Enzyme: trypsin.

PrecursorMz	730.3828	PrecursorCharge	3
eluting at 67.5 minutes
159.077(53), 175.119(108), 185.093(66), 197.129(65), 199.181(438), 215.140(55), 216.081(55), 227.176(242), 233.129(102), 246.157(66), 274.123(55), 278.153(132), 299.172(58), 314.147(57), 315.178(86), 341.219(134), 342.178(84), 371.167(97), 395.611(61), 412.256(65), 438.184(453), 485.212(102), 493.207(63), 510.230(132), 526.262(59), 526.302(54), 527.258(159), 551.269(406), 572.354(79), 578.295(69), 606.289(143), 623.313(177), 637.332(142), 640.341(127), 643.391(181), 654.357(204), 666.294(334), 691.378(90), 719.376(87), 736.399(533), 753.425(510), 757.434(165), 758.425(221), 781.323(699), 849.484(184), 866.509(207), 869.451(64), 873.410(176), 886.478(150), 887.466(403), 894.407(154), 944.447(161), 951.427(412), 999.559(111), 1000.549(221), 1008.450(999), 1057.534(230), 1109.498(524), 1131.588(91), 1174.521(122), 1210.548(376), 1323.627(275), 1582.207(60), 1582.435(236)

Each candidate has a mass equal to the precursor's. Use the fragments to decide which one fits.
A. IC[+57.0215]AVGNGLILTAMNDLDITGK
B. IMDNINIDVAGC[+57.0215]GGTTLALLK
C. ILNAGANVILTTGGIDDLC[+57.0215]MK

Candidate C. b and y ion matches: 1 for A, 0 for B and 17 for C.

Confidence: 99%
Peak labels:
* 159.077 = internal TG
* 197.129 = internal LT-H2O
* 199.181 = a2
* 215.140 = internal LT
* 227.176 = b2
* 274.123 = internal LC[+57.0215]
* 278.153 = y2
* 299.172 = internal LNA
* 314.147 = internal NAGA
* 341.219 = b3
* 342.178 = internal GANV
* 412.256 = b4
* 438.184 = y3
* 551.269 = y4
* 637.332 = b7-NH3
* 654.357 = b7
* 666.294 = y5
* 736.399 = b8-NH3
* 753.425 = b8
* 781.323 = y6
* 849.484 = b9-NH3
* 866.509 = b9
* 894.407 = y7
* 951.427 = y8
* 1008.450 = y9
* 1109.498 = y10
* 1210.548 = y11
* 1323.627 = y12